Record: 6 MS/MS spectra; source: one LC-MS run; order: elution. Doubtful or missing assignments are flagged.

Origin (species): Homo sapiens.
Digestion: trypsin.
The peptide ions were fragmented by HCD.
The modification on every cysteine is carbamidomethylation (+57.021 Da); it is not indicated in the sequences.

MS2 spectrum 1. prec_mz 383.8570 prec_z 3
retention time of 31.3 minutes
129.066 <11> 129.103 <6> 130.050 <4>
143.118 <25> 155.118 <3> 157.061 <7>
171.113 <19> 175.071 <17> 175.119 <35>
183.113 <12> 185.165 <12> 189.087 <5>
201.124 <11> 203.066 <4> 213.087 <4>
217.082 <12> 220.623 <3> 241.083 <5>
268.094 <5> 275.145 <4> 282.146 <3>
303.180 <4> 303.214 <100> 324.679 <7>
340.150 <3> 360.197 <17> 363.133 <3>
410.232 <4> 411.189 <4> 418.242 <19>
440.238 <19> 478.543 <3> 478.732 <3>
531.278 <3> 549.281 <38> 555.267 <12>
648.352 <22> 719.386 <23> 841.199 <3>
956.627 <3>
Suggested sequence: N(deam)SEVAVMDKR (very high)
Backbone bonds with an ion: 7 of 9
Fragment annotation:
  143.118 int VA-CO
  171.113 int VA
  175.071 a2
  175.119 y1
  189.087 int SE-CO
  203.066 b2
  217.082 int SE
  275.145 y4²⁺
  303.214 y2
  324.679 y5²⁺
  360.197 y6²⁺
  418.242 y3
  549.281 y4
  648.352 y5
  719.386 y6

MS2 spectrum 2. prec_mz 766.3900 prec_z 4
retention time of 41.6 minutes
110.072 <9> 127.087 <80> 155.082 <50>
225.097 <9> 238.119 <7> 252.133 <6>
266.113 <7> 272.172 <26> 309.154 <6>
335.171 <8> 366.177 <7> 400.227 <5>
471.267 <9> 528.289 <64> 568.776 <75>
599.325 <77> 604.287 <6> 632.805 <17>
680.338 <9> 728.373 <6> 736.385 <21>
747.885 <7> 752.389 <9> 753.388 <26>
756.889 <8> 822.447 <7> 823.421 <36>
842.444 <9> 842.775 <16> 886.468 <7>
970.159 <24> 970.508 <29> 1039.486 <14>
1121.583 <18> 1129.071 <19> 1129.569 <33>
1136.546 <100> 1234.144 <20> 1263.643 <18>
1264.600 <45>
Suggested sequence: GPPGTQGPLPPAREESLLGAPSESHAGAQPR picked at isotope +1 (low); GPPGTQ(deam)GPLPPAREESLLGAPSESHAGAQPR (very low)
A deamidated peptide is hard to tell from a heavier isotope of the unmodified one.
Fragment annotation (first sequence):
  110.072 immonium H
  127.087 a2
  155.082 b2
  225.097 int SH
  252.133 b3
  272.172 y2
  309.154 b4
  400.227 y3
  471.267 y4
  528.289 y5
  568.776 y11²⁺
  599.325 y6
  604.287 y12²⁺
  632.805 y13²⁺
  680.338 y14-H2O²⁺
  736.385 y7
  823.421 y8
  1039.486 y10
  1129.071 y22²⁺
  1129.569 y22²⁺ M+1
  1136.546 y11
  1234.144 y24²⁺
  1264.600 y13

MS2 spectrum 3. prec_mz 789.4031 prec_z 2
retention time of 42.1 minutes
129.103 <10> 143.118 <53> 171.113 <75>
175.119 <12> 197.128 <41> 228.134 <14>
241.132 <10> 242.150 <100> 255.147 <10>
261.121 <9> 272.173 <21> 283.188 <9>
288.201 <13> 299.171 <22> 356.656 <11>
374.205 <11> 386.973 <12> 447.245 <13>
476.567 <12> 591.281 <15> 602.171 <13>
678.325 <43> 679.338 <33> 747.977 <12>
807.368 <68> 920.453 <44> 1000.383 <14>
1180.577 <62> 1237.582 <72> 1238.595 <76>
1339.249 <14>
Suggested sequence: VAAVGPYIQ(deam)SSTMPR (very high)
Backbone bonds with an ion: 9 of 14
Fragment annotation:
  143.118 a2
  171.113 b2
  175.119 y1
  228.134 int AVG
  242.150 b3
  255.147 y2-NH3
  261.121 int PY
  272.173 y2
  299.171 int AAVG
  374.205 int PYI
  678.325 y6
  807.368 y7
  920.453 y8
  1180.577 y10
  1237.582 y11
  1238.595 y11 M+1

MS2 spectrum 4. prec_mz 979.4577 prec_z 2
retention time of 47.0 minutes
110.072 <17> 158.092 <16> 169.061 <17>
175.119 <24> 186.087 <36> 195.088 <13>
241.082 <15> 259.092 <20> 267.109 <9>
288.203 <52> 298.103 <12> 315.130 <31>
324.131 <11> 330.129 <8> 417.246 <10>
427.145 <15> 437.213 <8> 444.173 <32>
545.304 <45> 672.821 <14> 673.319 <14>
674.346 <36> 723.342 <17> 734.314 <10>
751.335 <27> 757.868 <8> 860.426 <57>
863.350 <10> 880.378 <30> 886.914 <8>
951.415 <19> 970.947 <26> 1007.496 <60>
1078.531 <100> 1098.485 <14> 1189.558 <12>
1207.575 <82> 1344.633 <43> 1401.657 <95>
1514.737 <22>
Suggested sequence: NAEELGHEAFWEQELR (very high)
Backbone bonds with an ion: 14 of 15
Fragment annotation:
  110.072 immonium H
  158.092 a2
  169.061 b2-NH3
  175.119 y1
  186.087 b2
  195.088 int GH
  241.082 int EE-H2O
  259.092 int EE
  267.109 int HE
  288.203 y2
  298.103 b3-NH3
  315.130 b3
  324.131 int GHE
  330.129 int AEE
  417.246 y3
  427.145 b4-NH3
  437.213 int ELGH
  444.173 b4
  545.304 y4
  672.821 y10²⁺
  673.319 y10²⁺ M+1
  674.346 y5
  723.342 a7
  734.314 b7-NH3
  751.335 b7
  757.868 y12²⁺
  860.426 y6
  863.350 b8-NH3
  880.378 b8
  886.914 y14²⁺
  951.415 b9
  970.947 p-NH3²⁺
  1007.496 y7
  1078.531 y8
  1098.485 b10
  1189.558 y9-H2O
  1207.575 y9
  1344.633 y10
  1401.657 y11
  1514.737 y12

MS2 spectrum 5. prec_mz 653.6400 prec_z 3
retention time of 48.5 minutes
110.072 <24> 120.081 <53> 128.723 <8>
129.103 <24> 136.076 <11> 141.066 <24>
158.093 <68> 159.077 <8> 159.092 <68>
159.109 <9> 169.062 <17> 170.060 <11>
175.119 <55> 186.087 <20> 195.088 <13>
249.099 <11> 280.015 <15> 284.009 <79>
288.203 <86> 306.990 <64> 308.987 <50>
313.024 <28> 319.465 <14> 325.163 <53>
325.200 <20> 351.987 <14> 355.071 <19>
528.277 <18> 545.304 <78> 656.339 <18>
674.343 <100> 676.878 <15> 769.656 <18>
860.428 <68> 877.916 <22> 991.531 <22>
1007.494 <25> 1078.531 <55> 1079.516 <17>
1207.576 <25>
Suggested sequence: NAEELGHEAFWEQELR picked at isotope +1 (high)
Backbone bonds with an ion: 9 of 15
Fragment annotation:
  110.072 immonium H
  120.081 immonium F
  158.093 a2
  159.092 immonium W
  169.062 b2-NH3
  175.119 y1
  186.087 b2
  195.088 int GH
  288.203 y2
  528.277 y4-NH3
  545.304 y4
  656.339 y5-H2O
  674.343 y5
  860.428 y6
  877.916 y14-H2O²⁺
  1007.494 y7
  1078.531 y8
  1207.576 y9

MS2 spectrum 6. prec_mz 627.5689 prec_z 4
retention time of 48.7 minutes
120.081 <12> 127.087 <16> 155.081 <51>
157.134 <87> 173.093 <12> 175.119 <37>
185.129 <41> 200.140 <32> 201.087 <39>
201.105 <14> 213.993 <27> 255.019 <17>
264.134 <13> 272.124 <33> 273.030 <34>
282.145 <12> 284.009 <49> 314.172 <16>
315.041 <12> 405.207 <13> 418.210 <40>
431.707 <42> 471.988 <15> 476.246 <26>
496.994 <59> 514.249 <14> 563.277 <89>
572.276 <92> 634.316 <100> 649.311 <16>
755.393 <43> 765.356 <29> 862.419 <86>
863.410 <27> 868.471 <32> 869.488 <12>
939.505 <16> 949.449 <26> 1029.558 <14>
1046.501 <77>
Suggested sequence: ALEAELQLAAEAPGPPSPMASATER (very high)
Backbone bonds with an ion: 17 of 24
Fragment annotation:
  127.087 int PG-CO
  155.081 int PG
  157.134 a2
  173.093 int AT
  175.119 y1
  185.129 b2
  201.087 int EA
  272.124 int AAE
  282.145 y5²⁺
  314.172 b3
  405.207 y3
  431.707 y8²⁺
  476.246 y4
  514.249 b5
  563.277 y5
  572.276 y11²⁺
  634.316 y6
  649.311 y13²⁺
  755.393 b7
  765.356 y7
  862.419 y8
  868.471 b8
  939.505 b9
  949.449 y9
  1046.501 y10